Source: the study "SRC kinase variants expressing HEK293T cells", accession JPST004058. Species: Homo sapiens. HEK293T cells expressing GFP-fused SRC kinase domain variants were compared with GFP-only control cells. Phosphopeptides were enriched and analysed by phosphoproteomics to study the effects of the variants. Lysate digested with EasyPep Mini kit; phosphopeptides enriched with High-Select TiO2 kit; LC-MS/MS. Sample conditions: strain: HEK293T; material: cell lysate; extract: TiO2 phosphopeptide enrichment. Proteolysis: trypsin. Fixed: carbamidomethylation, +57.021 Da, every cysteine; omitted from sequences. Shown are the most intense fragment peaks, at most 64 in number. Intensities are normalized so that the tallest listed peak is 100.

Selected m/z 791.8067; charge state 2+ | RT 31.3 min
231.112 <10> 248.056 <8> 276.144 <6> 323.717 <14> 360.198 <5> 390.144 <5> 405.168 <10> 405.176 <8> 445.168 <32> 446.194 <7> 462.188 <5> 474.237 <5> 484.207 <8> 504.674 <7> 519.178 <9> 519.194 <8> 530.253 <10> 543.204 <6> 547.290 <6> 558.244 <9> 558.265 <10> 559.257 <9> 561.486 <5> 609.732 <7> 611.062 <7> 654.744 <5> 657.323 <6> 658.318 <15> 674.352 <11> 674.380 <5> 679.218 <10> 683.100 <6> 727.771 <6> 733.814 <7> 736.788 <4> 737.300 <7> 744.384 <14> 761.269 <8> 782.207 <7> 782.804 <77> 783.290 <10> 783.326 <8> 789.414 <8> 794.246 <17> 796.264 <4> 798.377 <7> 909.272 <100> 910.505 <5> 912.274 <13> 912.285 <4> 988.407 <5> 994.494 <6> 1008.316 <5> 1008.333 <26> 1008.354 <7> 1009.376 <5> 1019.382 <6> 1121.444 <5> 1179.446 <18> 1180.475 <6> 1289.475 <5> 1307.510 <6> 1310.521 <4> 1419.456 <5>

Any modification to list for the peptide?
Yes, the peptide carries phosphorylation on Y11.

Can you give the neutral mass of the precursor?
The m/z less the proton mass (1.00728), all multiplied by 2, is 1581.599 Da.

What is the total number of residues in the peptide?
A total of 12 residues.

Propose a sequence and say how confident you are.
QFEGLVDDCEY(ph)K
Reliability: 0.99

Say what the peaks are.
- 390.144: y2 +Y(ph)K
- 519.178: y3 +E
- 679.218: y4 +C
- 794.246: y5 +D
- 909.272: y6 +D
- 1008.333: y7 +V
- 504.674: y7++
- 1121.444: y8 +L
- 1307.510: y10 +EG
- 727.771: y11++ +F
- 405.176: b3 +QFE
- 674.352: b6 +GLV
- 1289.475: y10-H2O
- 445.168: b4-NH3
- 558.265: b5-NH3
- 657.323: b6-NH3
- 1419.456: b11-NH3
- 782.804: precursor-H2O++
- 783.290: precursor-NH3++

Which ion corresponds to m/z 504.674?
That's y7++ at m/z 504.674, in other words the last 7 residues (VDDCEYK), charge 2+.

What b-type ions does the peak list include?
b3 and b6.

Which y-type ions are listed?
y2, y3, y4, y5, y6, y7, y8, y10 and y11.

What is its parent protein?
Disks large-associated protein 5 (DLGAP5, Q15398), residues 484 to 495.